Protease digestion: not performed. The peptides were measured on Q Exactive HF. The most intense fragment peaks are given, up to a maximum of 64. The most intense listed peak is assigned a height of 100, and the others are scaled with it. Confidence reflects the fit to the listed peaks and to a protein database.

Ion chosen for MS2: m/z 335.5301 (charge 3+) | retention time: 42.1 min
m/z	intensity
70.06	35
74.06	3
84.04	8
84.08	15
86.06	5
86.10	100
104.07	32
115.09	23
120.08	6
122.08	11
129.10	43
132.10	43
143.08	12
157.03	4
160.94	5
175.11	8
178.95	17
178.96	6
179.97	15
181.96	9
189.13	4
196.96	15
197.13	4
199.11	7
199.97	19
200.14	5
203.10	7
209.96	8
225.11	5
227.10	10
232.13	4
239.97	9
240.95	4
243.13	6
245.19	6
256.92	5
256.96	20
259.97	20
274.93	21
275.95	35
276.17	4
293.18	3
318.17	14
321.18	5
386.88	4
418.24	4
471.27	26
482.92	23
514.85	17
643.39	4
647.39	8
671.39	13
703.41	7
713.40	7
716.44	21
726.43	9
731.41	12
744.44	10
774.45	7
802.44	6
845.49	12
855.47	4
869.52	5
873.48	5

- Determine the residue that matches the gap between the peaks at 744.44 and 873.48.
  The gap amounts to 129.04; the matching residue is glutamate (E) at residue mass 129.04.

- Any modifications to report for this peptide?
  No, there is none to report.

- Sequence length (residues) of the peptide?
  Number of residues: 9.

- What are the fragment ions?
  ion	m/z
y1 +L	132.10
b2 +AA	143.08
b4 +KF	418.24
b6 +KT	647.39
b7 +P	744.44
b8 +E	873.48
y2-H2O	243.13
b7-H2O	726.43
b8-H2O	855.47
a2	115.09
a7	716.44
a8	845.49
immonium P	70.06
immonium T	74.06
immonium E-H2O	84.04
immonium K-NH3	84.08
immonium L/I	86.10
immonium F	120.08

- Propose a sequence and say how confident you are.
  AAKFKTPEL - firm, 98%

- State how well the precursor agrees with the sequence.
  m/z calculated: 335.5307. Resulting error: -1.7 ppm.

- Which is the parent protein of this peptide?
  RanBP2-like and GRIP domain-containing protein 3 (RGPD3, A6NKT7, Homo sapiens), residues 1148 to 1156 (shared; other genes: 4).

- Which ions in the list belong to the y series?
  y1.

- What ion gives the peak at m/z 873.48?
  The ion b8 accounts for m/z 873.48: the first 8 residues (AAKFKTPE), charge 1+.